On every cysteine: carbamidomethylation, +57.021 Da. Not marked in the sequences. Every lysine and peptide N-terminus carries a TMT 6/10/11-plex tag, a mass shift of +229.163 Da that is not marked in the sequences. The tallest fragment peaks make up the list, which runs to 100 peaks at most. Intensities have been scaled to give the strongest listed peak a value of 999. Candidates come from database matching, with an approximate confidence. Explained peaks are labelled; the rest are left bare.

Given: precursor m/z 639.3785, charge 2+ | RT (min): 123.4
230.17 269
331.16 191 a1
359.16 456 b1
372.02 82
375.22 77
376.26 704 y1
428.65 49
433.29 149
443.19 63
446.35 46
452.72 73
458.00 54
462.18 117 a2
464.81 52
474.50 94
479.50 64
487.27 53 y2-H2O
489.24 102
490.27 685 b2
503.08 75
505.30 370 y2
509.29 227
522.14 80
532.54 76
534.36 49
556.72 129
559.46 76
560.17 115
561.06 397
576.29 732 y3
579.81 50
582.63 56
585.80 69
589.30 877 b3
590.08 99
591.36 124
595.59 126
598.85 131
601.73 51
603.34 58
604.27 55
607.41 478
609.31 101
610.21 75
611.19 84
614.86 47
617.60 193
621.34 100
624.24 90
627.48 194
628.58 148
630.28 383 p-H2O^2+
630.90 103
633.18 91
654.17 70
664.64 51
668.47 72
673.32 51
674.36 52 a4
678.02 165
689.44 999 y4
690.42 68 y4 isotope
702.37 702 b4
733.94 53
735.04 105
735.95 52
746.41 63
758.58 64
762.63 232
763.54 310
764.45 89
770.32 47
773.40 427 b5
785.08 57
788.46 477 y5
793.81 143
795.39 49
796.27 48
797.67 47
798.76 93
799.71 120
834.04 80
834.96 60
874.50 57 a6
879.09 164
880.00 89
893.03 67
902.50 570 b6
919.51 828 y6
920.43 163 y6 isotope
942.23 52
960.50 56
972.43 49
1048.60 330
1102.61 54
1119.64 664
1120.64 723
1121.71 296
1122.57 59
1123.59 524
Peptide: EMVLAEK
Confidence: 0.99
Monoisotopic mass: 1276.7467 Da
Error: -3.3 ppm
Bonds covered: 6 of 6

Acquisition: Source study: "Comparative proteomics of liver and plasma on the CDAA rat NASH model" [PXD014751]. In terms of species, the sample is from Rattus norvegicus. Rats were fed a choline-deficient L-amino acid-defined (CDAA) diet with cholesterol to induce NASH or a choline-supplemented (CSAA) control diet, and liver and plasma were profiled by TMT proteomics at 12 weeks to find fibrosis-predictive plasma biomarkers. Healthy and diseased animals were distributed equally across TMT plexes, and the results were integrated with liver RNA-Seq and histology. The sample: strain: Han Wistar (RjHan:WI); time: 12 weeks on diet; diet: CDAA and CSAA animals mixed in one TMT plex. Protease: trypsin. Fragmentation was carried out by CID, with Orbitrap Fusion Lumos as the instrument. Fragment m/z values are accurate only to about 0.5.